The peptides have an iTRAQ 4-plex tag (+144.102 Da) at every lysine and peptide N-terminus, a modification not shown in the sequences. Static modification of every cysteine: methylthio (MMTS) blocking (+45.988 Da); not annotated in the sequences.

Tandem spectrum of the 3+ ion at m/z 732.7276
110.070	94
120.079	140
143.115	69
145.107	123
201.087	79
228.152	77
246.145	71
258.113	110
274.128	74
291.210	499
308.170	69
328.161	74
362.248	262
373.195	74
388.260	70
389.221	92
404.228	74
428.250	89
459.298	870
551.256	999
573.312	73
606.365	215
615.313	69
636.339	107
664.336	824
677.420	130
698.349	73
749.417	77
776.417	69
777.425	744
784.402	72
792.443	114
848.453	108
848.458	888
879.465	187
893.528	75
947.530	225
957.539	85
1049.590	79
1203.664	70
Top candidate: YQDILAVAEGLSDAFPAK
Probability: 0.99
PTMs: only the fixed ones
Theoretical neutral mass: 2195.1718 Da
Share of listed intensity explained: 78%
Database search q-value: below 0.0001
Taxon: Acidithiobacillus ferrooxidans
Annotated peaks: {"y1": 291.210, "y2": 362.248, "y3": 459.298, "y4": 606.365, "y5": 677.420, "y6": 792.443, "y7": 879.465, "y9": 1049.590, "b1": 308.170, "b3": 551.256, "b4": 664.336, "b5": 777.425, "b6": 848.458, "b7": 947.530, "internal AE": 201.087, "imm(F)": 120.079, "intact tag": 145.107}

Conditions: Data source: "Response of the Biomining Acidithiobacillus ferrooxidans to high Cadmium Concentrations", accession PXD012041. The biological source of the sample is Acidithiobacillus ferrooxidans ATCC 53993. Recorded for this sample: strain: ATCC 53993; material: cells; itraq mix: control (114), adapted to 100 mM CdSO4 (115), 60 min shock in 75 mM CdSO4 (116). Peptides were generated by digestion with trypsin. Source instrument: TripleTOF 5600.